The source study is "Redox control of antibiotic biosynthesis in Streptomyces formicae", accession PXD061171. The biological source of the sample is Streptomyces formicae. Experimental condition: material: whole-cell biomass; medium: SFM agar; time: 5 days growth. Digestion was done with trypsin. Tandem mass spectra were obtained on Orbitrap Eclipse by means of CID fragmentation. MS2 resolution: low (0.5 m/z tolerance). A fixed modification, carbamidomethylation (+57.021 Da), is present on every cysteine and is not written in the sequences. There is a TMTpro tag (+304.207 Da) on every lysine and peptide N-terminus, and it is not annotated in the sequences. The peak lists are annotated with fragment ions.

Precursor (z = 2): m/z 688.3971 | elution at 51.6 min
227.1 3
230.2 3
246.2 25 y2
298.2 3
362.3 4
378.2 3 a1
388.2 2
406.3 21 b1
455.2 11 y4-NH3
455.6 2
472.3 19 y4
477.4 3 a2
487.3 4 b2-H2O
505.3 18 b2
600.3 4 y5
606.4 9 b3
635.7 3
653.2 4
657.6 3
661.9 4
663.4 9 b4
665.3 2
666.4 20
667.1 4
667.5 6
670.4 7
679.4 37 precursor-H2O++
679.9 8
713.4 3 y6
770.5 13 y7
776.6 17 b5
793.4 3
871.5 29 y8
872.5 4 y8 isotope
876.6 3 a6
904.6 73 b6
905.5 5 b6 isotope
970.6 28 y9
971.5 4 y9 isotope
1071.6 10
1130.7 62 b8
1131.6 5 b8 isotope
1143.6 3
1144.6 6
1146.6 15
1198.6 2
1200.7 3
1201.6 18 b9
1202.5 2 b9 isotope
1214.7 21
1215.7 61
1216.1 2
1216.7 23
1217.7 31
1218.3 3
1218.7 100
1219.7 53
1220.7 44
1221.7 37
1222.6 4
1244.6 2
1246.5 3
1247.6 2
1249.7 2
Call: TVTGLQPEAR
Assignment confidence: confident
Monoisotopic mass: 1374.7792 Da; Precursor mass error: +0.3 ppm; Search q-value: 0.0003; Source protein: Phenylalanine--tRNA ligase beta subunit (pheT, A0A291Q3X9); Protein's organism: Streptomyces formicae; Residues the ladder does not order: P7-E8